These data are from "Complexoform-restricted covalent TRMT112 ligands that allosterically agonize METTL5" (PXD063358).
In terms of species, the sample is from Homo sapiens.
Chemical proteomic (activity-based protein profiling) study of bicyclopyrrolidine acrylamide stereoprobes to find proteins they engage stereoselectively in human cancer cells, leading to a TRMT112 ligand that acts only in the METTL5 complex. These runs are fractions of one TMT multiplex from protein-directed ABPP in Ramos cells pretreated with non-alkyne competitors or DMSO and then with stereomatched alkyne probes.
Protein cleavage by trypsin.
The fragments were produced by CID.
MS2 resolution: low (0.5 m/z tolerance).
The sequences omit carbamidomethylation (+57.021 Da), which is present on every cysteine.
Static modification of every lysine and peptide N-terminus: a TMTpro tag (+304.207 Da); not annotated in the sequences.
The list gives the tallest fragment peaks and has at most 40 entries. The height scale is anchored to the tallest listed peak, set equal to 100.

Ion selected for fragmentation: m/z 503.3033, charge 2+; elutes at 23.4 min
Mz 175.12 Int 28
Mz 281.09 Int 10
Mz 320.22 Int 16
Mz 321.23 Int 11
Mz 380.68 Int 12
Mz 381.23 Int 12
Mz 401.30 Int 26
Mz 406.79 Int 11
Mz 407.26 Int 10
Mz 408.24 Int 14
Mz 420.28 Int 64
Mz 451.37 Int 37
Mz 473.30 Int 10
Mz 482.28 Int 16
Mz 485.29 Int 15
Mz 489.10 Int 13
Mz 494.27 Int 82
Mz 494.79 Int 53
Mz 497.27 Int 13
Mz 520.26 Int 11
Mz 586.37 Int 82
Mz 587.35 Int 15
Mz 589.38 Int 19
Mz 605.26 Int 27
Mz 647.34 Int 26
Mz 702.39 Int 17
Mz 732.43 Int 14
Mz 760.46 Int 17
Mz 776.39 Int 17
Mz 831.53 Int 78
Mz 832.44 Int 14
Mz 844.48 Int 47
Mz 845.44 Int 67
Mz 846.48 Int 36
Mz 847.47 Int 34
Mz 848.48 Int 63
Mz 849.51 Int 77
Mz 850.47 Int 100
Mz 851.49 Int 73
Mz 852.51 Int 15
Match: DAGLAVR (tentative); DGAGLLR (speculative)
Different peptides fit this precursor.
Precursor neutral mass: 1004.592 Da
Peak assignments for the first candidate: y1+ 175.12, b1+ 420.28, b2-H2O+ 473.30, prec-H2O++ 494.27, a3+ 520.26, y6+ 586.37, y6+ isotope 587.35, b5+ 732.43, b6+ 831.53, b6+ isotope 832.44